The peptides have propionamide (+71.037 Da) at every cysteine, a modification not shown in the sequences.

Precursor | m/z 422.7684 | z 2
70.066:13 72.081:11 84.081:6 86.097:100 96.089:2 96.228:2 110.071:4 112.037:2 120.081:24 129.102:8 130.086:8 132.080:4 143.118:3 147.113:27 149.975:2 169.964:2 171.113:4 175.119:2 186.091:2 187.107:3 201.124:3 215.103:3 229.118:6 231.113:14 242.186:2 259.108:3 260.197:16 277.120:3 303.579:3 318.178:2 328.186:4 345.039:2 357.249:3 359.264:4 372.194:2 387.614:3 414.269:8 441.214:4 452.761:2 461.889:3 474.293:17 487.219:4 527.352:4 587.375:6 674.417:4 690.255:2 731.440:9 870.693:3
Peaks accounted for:
147.113,y1
260.197,y2
357.249,y3
414.269,y4
527.352,y5
674.417,y6
731.440,y7
171.113,b2
318.178,b3
129.102,y1-H2O
130.086,y1-NH3
242.186,y2-H2O
143.118,a2
70.066,immonium P
84.081,immonium K-NH3
86.097,immonium L/I
120.081,immonium F
Assignment: LGFLGPLK
Confidence: 0.99
Could also be: -
Modified residues: none; Calculated monoisotopic mass: 843.5218 Da; Error: +0.5 ppm; Matched intensity: 65%; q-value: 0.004; Observed mass: 843.522 Da; Cleavage: one end was not made by the enzyme; Order not fixed by the main ion series: none

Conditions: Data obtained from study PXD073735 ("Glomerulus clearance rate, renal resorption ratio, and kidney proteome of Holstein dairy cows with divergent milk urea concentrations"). The sample material stems from Bos taurus. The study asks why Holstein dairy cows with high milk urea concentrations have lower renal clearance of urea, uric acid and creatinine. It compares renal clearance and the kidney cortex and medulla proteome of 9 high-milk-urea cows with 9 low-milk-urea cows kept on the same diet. Conditions of this sample: strain: German Holstein; material: kidney cortex and medulla; medium: total mixed ration, 15% crude protein. The digest was prepared with trypsin. The instrument was Q Exactive HF.